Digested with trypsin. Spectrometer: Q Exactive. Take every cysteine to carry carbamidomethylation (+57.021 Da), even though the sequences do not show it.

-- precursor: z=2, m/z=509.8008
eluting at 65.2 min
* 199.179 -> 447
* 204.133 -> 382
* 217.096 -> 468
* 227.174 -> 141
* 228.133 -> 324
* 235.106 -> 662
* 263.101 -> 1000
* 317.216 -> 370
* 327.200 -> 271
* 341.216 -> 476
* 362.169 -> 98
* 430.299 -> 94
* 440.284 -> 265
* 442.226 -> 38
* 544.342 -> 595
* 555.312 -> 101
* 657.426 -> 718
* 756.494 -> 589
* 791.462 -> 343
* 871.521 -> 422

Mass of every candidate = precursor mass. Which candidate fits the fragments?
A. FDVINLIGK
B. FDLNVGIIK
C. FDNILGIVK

Select A (FDVINLIGK). Ion types: b and y; matched: 9 for A, 4 for B and 3 for C.

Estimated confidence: confident
Peak labels:
| m/z | ion |
|---|---|
| 199.179 | int LI-CO |
| 204.133 | y2 |
| 227.174 | int LI |
| 228.133 | int IN |
| 235.106 | a2 |
| 263.101 | b2 |
| 317.216 | y3 |
| 327.200 | int VIN |
| 341.216 | int INL |
| 362.169 | b3 |
| 430.299 | y4 |
| 440.284 | int VINL |
| 442.226 | int DVIN |
| 544.342 | y5 |
| 657.426 | y6 |
| 756.494 | y7 |
| 871.521 | y8 |